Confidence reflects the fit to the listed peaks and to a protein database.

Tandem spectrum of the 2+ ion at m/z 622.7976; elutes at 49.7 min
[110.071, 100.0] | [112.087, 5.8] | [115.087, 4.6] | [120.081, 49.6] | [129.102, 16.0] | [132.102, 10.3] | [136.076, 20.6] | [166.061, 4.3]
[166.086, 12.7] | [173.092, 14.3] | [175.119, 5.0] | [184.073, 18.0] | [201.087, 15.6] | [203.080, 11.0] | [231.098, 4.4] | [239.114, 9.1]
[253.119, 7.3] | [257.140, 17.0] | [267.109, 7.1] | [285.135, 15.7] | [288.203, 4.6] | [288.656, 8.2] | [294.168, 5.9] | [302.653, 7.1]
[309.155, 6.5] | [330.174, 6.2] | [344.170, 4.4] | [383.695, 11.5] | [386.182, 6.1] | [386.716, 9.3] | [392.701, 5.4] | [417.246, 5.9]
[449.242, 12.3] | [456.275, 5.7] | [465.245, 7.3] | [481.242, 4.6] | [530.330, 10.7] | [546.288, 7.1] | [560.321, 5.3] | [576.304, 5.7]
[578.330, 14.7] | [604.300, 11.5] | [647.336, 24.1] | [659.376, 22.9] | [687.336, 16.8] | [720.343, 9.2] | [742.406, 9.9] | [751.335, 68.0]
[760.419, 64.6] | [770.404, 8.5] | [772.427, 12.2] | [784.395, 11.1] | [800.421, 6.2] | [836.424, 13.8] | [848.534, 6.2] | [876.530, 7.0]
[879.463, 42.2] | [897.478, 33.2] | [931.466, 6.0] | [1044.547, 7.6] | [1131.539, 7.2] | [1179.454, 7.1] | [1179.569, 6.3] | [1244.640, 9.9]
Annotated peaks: 166.086 [y1+ +F] | 253.119 [y2+ +S] | 294.168 [b2+ +HR] | 604.300 [b4+ +FY] | 302.653 [b4++] | 751.335 [b5+ +M(ox)] | 687.336 [b5-CH4SO+] | 800.421 [b6-CH4SO+] | 576.304 [a4+] | 110.071 [H immonium] | 112.087 [R-NH3 immonium] | 120.081 [F immonium] | 136.076 [Y immonium]
Suggested sequence: HRFYM(ox)IQSF, 98%
Molecular formula: C58H81N15O14S; Theoretical neutral mass: 1243.5808 Da; Explained intensity: 35%; Bond coverage: 5 of 8; Protein match: Cyclin-T1 (CCNT1, O60563); Location: 67-75; Measured neutral mass: 1243.581 Da; Order taken from the database: H1-R2, F3-Y4, I6-Q7
Further peaks fit a co-eluting peptide: AEFHTELERL/2 at m/z 622.82, with 132.102 [y1+] | 201.087 [b2+] | 288.203 [y2+] | 417.246 [y3+] | 530.330 [y4+] | 659.376 [y5+] | 760.419 [y6+] | 897.478 [y7+] | 1044.547 [y8+]

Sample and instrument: Species: Homo sapiens. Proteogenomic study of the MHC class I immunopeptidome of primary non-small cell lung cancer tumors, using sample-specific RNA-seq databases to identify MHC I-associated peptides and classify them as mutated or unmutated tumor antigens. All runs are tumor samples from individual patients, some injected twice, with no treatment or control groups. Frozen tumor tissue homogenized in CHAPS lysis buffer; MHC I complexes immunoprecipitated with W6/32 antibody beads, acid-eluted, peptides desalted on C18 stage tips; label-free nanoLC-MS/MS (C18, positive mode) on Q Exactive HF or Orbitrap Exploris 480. Conditions of this sample: material: lung tumor tissue; clinical group: non-small cell lung carcinoma; extract: MHC class I immunoprecipitation (W6/32), eluted peptides. No protease was added before measurement.